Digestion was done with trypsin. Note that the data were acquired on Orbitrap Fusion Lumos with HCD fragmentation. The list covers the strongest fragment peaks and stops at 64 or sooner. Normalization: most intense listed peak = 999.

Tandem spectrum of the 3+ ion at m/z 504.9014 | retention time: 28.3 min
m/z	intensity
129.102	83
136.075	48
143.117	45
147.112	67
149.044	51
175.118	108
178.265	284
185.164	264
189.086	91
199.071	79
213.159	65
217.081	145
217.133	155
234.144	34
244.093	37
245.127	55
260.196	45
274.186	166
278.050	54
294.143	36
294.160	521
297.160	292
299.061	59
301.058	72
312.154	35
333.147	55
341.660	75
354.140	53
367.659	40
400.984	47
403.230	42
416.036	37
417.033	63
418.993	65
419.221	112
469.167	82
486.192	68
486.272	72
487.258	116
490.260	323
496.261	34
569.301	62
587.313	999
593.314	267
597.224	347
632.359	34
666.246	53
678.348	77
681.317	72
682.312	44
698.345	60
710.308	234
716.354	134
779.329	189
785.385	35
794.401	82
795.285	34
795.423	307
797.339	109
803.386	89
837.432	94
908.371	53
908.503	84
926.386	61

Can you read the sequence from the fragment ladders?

For precursor m/z 504.9014 and charge 3+: neutral mass 1511.682 Da.

y ions read from the C-terminal end; the starting point is water plus a proton (19.018):
y1 175.118: +156.100 = R
y2 274.186: +99.068 = V
y3 403.230: +129.044 = E
y4 490.260: +87.030 = S
y5 587.313: +97.053 = P
y6 716.354: +129.041 = E
y7 803.386: +87.032 = S
What is left from the last y ion to MH+: 709.30 = residues not identified by this step

The b ions, taken from the N-terminus, build up from a proton (1.007):
b2 217.081: +216.074 = perhaps D + T, or E + S (order unknown)
b3 354.140: +137.059 = H
b4 469.167: +115.027 = D
b5 597.224: +128.057 = Q
b6 710.308: +113.084 = L/I
b7 797.339: +87.031 = S
b8 926.386: +129.047 = E

That gives [gap 216.074]HDQLSEPSEVR; these steps do not settle the rest. I and L are not distinguished.

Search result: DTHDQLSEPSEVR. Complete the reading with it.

Gap 216.074 -> DT (216.075)
Calculated mass 1511.685 Da; observed 1511.682 Da.

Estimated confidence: 0.99
Peak identities: 175.12 [y1]; 274.19 [y2]; 403.23 [y3]; 490.26 [y4]; 587.31 [y5]; 294.16 [y5^2]; 716.35 [y6]; 803.39 [y7]; 217.08 [b2]; 354.14 [b3]; 469.17 [b4]; 597.22 [b5]; 710.31 [b6]; 797.34 [b7]; 926.39 [b8]; 569.30 [y5-H2O]; 698.35 [y6-H2O]; 199.07 [b2-H2O]; 779.33 [b7-H2O]; 908.37 [b8-H2O]; 189.09 [a2]; 682.31 [a6]; 244.09 [int. DQ]